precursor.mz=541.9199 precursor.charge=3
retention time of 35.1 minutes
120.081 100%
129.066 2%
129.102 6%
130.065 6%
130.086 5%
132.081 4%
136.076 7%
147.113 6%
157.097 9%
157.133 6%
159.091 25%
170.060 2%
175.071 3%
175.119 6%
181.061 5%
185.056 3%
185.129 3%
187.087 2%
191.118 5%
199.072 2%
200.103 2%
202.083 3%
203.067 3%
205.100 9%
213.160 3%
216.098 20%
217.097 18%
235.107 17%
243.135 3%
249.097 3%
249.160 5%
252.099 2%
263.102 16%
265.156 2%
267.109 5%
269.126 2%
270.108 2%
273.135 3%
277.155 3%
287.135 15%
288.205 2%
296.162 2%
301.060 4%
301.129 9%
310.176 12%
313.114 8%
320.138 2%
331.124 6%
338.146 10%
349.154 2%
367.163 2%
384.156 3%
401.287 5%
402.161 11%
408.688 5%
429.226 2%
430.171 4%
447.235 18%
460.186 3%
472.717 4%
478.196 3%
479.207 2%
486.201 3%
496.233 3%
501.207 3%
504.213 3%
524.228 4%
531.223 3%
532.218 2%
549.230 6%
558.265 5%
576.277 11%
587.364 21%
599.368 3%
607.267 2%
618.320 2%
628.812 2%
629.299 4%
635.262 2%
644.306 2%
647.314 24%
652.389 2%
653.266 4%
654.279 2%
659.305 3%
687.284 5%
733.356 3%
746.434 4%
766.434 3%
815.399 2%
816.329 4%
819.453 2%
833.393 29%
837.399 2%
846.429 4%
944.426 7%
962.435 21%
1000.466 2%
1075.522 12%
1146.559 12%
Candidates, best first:
1) FDSQALEWAEHYK (firm, 99%)
Molecular formula: C75H102N18O23
Calculated mass: 1622.7365 Da
Matched intensity: 72%
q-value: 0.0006
From protein: Larval serum protein 2 (Lsp2, Q24388)
Observed mass: 1622.738 Da
Termini: one end was not made by the enzyme
Residues the ladder does not order: F1-D2, S3-Q4
Assignments:
* 147.11 = y1
* 310.18 = y2
* 447.24 = y3
* 576.28 = y4
* 647.31 = y5
* 833.39 = y6
* 962.44 = y7
* 1075.52 = y8
* 1146.56 = y9
* 263.10 = b2
* 478.20 = b4
* 549.23 = b5
* 129.10 = y1-H2O
* 130.09 = y1-NH3
* 429.23 = y3-H2O
* 558.27 = y4-H2O
* 629.30 = y5-H2O
* 408.69 = y6-NH3²⁺
* 944.43 = y7-H2O
* 472.72 = y7-H2O²⁺
* 628.81 = y10-H2O²⁺
* 460.19 = b4-H2O
* 531.22 = b5-H2O
* 644.31 = b6-H2O
* 235.11 = a2
* 157.13 = internal AL-CO
* 175.07 = internal DS-CO
* 185.06 = internal DS-H2O
* 185.13 = internal AL
* 200.10 = internal QA
* 203.07 = internal DS
* 216.10 = internal SQ
* 243.14 = internal LE
* 249.10 = internal EH-H2O
* 267.11 = internal EH
* 269.13 = internal SQA-H2O
* 273.14 = internal HY-CO
* 287.14 = internal SQA
* 301.13 = internal HY
* 313.11 = internal DSQ-H2O
* 320.14 = internal AEH-H2O
* 331.12 = internal DSQ
* 338.15 = internal AEH
* 402.16 = internal DSQA
* 430.17 = internal EHY
* 501.21 = internal AEHY
* 524.23 = internal WAEH
* 120.08 = imm F
* 136.08 = imm Y
* 159.09 = imm W

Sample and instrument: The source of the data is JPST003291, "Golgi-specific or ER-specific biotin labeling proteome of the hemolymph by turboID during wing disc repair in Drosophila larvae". This sample is of Drosophila melanogaster origin. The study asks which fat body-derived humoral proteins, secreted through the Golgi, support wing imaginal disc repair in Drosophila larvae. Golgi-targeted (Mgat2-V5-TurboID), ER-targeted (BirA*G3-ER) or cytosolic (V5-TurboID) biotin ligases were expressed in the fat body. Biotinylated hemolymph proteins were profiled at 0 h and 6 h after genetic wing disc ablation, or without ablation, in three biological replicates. Experimental condition: material: larval hemolymph; genotype: fat body Mgat2-V5-TurboID (Golgi-targeted); treatment: wing disc ablation. For digestion, trypsin was used. Acquisition: HCD on Q Exactive.